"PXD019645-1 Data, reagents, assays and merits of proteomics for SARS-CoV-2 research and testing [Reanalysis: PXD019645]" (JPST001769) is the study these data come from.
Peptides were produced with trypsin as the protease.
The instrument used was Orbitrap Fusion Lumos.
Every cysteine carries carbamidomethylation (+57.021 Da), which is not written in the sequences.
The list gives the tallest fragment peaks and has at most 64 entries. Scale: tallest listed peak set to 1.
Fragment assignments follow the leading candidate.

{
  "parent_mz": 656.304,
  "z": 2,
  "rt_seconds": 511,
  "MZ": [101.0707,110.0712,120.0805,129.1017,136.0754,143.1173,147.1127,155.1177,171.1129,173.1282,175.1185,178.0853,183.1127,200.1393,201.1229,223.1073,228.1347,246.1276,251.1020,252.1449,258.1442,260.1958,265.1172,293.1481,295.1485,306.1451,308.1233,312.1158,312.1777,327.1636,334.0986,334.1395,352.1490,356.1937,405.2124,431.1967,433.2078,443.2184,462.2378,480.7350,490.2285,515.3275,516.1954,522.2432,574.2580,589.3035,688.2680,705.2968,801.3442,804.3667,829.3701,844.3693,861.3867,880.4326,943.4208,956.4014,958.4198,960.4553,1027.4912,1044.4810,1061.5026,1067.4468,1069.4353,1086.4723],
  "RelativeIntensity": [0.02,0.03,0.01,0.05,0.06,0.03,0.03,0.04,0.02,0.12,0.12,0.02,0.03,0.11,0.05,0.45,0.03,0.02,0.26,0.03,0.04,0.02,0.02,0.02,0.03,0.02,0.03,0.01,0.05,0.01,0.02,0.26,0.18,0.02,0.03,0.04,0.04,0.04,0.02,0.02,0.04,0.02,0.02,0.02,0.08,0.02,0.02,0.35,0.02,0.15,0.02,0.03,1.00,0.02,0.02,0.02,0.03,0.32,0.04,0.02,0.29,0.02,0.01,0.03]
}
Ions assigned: y1 at 175.1185, y2 at 312.1777, y3 at 443.2184, y4 at 574.2580, y5 at 705.2968, y6 at 804.3667, y7 at 861.3867, y7++ at 431.1967, y8 at 960.4553, y8++ at 480.7350, y9 at 1061.5026, b2 at 251.1020, b3 at 352.1490, y2-NH3 at 295.1485, y5-NH3 at 688.2680, y8-NH3 at 943.4208, y9-NH3 at 1044.4810, b3-H2O at 334.1395, b4-H2O at 433.2078, b5-H2O at 490.2285, a2 at 223.1073, int TV-CO at 173.1282, int TV-H2O at 183.1127, int TV at 201.1229, int TVG at 258.1442, int YT at 265.1172, immonium H at 110.0712, immonium Y at 136.0754
First choice: SYTVGVMMMHR, probability 0.99
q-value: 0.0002